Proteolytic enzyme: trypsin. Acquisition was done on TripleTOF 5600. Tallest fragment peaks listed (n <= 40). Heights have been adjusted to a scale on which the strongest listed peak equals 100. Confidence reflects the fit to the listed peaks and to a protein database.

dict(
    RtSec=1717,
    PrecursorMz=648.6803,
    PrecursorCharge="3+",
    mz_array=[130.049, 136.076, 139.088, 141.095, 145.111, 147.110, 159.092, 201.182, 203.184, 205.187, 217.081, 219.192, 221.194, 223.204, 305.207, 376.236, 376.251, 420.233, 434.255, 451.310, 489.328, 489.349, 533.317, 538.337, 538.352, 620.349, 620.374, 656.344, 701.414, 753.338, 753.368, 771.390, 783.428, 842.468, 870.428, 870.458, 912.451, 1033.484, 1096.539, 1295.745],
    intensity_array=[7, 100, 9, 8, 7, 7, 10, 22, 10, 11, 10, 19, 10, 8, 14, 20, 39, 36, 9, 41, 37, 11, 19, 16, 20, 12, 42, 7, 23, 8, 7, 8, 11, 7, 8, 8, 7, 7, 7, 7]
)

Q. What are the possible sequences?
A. [iTRAQ8plex]-AIMYEETTYSK[iTRAQ8plex] [99%]

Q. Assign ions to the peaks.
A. 136.076 = imm. Y; 376.251 = b1; 451.310 = y1; 489.328 = b2; 538.352 = y2; 620.374 = b3; 701.414 = y3; 783.428 = b4

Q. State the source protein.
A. DNA mismatch repair protein (MSH6, A0ABI7X665), residues 840 to 850.

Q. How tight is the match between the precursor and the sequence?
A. Compared with the calculated m/z (648.6797), the error amounts to +1.0 ppm.

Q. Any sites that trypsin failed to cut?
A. No missed sites.

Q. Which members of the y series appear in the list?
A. y1, y2 and y3.